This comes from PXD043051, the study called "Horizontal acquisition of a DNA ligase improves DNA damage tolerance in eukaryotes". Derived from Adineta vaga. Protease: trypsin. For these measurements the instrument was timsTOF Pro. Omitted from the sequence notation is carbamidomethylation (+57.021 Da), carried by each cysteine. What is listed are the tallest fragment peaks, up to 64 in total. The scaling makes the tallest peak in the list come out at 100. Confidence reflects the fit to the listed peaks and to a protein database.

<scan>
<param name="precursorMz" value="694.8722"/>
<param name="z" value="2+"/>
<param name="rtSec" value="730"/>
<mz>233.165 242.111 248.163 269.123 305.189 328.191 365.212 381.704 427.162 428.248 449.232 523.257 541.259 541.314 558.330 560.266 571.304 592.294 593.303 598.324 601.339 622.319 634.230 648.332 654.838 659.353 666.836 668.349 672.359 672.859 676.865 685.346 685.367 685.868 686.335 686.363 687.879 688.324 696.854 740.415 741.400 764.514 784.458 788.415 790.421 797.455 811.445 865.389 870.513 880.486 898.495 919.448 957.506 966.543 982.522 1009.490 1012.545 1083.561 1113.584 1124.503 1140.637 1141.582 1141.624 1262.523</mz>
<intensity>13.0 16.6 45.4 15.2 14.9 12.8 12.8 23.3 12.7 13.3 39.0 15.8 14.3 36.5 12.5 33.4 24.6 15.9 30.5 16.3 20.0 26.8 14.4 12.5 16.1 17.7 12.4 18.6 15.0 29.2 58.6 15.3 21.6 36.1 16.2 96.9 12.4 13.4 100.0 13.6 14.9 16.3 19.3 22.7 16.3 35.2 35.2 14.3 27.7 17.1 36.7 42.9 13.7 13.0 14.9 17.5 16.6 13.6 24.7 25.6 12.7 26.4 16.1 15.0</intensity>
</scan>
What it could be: {"TETIRPVTNETK": "90%"}
PTMs: none
Elemental formula: C58H101N17O22
Calculated mass: 1387.7307 Da
Cleavages seen: 5 of 11
Observed mass: 1387.730 Da
Fragment annotation:
y2 248.163
b10^2+ 571.304
y5 592.294
b5 601.339
precursor-H2O^2+ 685.868
precursor-NH3^2+ 686.363
y7 788.415
b7 797.455
b8-H2O 880.486
b8 898.495
b9 1012.545
y10-H2O 1140.637
b10 1141.582
y10-NH3 1141.624
Another precursor seems to contribute: GRDVIAQAQSGTGK, charge 2, m/z 694.37; its peaks: b5 541.314, y7 648.332, b8 811.445, b11 1083.561